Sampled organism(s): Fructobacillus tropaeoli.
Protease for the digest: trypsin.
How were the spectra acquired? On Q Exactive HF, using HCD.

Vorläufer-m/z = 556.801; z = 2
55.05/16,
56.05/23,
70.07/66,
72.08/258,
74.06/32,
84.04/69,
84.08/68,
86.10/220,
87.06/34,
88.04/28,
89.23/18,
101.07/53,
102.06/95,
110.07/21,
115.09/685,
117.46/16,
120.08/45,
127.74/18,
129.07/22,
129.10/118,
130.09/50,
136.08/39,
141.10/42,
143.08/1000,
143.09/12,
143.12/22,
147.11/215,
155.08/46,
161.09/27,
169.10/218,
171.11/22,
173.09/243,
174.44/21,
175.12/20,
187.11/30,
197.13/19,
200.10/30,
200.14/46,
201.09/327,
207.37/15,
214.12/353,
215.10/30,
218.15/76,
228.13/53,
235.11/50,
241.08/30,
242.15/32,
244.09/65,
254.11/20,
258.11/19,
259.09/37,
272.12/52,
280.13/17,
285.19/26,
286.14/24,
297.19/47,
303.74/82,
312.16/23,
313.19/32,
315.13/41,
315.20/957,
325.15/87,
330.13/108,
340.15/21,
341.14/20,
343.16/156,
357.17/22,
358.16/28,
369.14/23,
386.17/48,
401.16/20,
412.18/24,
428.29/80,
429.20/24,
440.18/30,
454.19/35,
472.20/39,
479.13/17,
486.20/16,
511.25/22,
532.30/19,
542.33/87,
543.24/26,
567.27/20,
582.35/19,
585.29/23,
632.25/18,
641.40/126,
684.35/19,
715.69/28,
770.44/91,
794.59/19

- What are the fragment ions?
  b2 143.08, y3 315.20, a2 115.09, b3 214.12, internal-AE 201.09, Imm-V 72.08, internal-AE-CO 173.09, Imm-L/I 86.10, internal-PA 169.10, y1 147.11, b4 343.16, y6 641.40, y1-H2O 129.10, internal-AEE 330.13, Imm-E 102.06, y7 770.44, b4-H2O 325.15, y5 542.33, y2 218.15, Imm-E-H2O 84.04, Imm-K-NH3 84.08, Imm-P 70.07, internal-NI 228.13, internal-AAE 272.12, y1-NH3 130.09, y3-H2O 297.19, y2-H2O 200.14, internal-PA-CO 141.10, b5 472.20, internal-EE 259.09, b5-H2O 454.19, Imm-N 87.06, internal-EE-H2O 241.08, internal-EEV 358.16, internal-AEEV 429.20, internal-EEV-H2O 340.15, internal-AAE-H2O 254.11

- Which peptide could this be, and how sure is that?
  1. AAAEEVNIPAK: near certain

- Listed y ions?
  y1, y2, y3, y5, y6 and y7.

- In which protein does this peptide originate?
  mRNA degradation ribonuclease J1/J2 (RnjA) (R53137_KAKDMLNK_00523, A0ABN9YNI2), residues 402 to 412 (shared; other genes: 1).

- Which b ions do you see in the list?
  b2, b3, b4 and b5.

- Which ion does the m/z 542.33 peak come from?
  For m/z 542.33, the assignment is y5: the last 5 residues (NIPAK), charge 1+.